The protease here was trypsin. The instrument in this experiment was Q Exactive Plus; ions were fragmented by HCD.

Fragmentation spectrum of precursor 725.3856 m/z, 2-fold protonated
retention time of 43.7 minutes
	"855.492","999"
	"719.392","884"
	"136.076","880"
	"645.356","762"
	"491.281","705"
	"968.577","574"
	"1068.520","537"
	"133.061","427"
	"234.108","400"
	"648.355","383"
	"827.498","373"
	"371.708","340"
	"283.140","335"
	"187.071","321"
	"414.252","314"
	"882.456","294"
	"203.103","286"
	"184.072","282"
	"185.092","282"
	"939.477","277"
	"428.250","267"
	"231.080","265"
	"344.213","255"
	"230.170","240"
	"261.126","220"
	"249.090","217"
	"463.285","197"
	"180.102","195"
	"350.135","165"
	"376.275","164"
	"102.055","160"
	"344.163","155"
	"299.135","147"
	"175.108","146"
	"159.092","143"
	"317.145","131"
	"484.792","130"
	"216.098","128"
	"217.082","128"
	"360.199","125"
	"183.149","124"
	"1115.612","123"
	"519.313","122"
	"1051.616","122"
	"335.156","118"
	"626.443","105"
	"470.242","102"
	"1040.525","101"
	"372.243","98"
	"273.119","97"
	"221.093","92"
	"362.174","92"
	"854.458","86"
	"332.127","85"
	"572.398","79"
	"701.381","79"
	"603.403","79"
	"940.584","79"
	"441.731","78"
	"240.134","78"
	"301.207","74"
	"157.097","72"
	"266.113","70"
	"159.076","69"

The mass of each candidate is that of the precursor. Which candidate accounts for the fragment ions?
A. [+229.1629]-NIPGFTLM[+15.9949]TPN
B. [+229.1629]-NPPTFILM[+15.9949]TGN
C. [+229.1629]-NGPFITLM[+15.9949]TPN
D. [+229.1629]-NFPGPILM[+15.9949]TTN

Result: D, [+229.1629]-NFPGPILM[+15.9949]TTN.

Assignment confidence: 0.99
Ions assigned: 133.061 (y1), 216.098 (y2-H2O), 217.082 (y2-NH3), 230.170 (intact tag), 234.108 (y2), 317.145 (y3-H2O), 332.127 (internal M[+15.9949]TT-H2O), 335.156 (y3), 344.163 (internal LM[+15.9949]T-H2O), 344.213 (b1), 350.135 (internal M[+15.9949]TT), 362.174 (internal LM[+15.9949]T), 463.285 (a2), 491.281 (b2), 645.356 (b4), 827.498 (a6), 855.492 (b6), 940.584 (a7), 968.577 (b7), 1051.616 (b8-CH4SO), 1115.612 (b8)